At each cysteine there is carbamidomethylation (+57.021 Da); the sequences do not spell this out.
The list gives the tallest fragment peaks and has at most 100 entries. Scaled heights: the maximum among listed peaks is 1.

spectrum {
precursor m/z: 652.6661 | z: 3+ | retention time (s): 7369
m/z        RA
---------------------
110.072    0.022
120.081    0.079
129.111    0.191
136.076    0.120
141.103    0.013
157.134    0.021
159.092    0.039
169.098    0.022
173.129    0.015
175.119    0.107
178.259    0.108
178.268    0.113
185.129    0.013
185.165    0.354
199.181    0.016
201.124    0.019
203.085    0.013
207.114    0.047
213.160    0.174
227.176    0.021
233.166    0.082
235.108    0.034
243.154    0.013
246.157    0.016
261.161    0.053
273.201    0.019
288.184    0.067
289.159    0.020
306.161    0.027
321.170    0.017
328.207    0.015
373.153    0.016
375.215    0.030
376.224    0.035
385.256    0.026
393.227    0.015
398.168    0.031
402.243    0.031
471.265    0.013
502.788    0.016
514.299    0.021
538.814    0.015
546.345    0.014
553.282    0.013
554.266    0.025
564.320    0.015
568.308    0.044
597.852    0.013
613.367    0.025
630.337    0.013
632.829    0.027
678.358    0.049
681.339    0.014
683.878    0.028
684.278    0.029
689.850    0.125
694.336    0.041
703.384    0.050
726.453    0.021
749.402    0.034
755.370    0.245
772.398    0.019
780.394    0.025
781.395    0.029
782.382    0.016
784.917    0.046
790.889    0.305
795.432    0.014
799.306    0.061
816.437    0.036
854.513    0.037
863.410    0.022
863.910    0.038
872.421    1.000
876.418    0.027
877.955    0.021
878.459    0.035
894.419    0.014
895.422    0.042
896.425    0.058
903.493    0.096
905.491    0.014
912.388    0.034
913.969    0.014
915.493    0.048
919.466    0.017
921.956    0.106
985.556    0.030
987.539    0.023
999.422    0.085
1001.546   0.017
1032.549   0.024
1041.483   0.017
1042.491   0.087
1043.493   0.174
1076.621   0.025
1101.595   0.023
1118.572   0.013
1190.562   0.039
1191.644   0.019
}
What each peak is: {"120.081": "imm F", "136.076": "imm Y", "175.119": "y1+", "185.165": "a2+", "203.085": "AM internal", "207.114": "YA-CO internal", "213.160": "b2+", "235.108": "YA internal", "375.215": "y3-H2O+", "376.224": "b3+", "393.227": "y3+", "502.788": "y9++", "568.308": "y10++", "632.829": "y11++", "678.358": "y6+", "681.339": "y12-NH3++", "689.850": "y12++", "755.370": "y13++", "782.382": "b14++", "790.889": "y14++", "863.410": "y15-H2O++", "863.910": "y15-NH3++", "872.421": "y15++", "921.956": "y16++", "987.539": "y9-NH3+", "1118.572": "y10-NH3+"}
Interpretation: IVYAMNEMGLRPTSAFR - near certain
PTMs: none
Elemental formula: C86H138N24O24S2
Calculated mass: 1954.9757 Da
Explained intensity: 54%
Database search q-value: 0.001
From protein: DNA topoisomerase 4 subunit A (parC, Q2KA34)
Residues: 56-72
Protein's organism: Rhizobium etli
Residues whose order the peaks leave open: G9-R11, P12-S14, A15-F16

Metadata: The material is from Rhizobium etli CFN 42. Experimental condition: strain: CFN42; material: free-living cells; setting: free-living culture; time: 6 h growth; medium: minimal medium with ammonium chloride and succinate. The enzyme used for digestion was trypsin. Instrument and fragmentation method: LTQ, HCD.